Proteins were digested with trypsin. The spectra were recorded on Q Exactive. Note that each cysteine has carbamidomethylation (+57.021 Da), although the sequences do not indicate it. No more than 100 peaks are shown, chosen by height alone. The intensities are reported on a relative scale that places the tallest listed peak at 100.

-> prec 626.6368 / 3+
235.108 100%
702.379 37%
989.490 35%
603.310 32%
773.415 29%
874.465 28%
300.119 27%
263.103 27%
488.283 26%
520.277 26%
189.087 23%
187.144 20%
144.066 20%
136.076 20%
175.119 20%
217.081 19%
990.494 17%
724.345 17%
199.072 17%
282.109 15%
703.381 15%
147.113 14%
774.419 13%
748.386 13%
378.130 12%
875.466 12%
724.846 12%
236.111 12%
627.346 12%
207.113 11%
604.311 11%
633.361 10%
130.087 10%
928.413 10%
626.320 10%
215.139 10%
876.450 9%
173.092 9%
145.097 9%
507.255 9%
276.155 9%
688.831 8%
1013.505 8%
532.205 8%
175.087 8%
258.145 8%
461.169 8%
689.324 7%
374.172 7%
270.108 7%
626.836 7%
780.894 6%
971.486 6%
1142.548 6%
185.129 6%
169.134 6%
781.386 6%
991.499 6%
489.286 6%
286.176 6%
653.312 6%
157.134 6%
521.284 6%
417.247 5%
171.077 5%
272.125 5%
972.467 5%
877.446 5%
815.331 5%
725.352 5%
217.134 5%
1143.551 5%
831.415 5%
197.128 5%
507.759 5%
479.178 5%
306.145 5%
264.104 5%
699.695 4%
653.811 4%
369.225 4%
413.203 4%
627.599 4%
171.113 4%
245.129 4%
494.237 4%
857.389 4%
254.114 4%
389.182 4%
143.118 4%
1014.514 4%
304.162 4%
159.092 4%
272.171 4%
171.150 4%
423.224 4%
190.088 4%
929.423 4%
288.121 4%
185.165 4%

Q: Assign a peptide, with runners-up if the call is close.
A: DTTLAAYEHQDLPFEK - 99%

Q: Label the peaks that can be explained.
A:
b3-H2O 300.119
y4 520.277
a2 189.087
Imm-Y 136.076
b2 217.081
y12^2 724.345
b2-H2O 199.072
y1 147.113
y6 748.386
y12^2 isotope 724.846
y5 633.361
y1-NH3 130.087
y7 876.450
y8^2 507.255
y2 276.155
y11^2 688.831
y8 1013.505
y2-H2O 258.145
PFE internal 374.172
y13^2 780.894
y9 1142.548
TLA internal 286.176
y10^2 653.312
y4 isotope 521.284
y7 isotope 877.446
y12^2 2nd isotope 725.352
y9 isotope 1143.551
y14^2 831.415
y8^2 isotope 507.759
AAY internal 306.145
y10^2 isotope 653.811
b4-H2O 413.203
HQDL internal 494.237
b15-H2O^2 857.389
y8 isotope 1014.514
y3 423.224
Another precursor seems to contribute: DFDTAVDALER (2+), giving y1 175.119, b2 263.103, y2 304.162, b3 378.130, y3 417.247, b4 479.178, y4 488.283, y5 603.310, y6 702.379, y7 773.415, y8 874.465, y9 989.490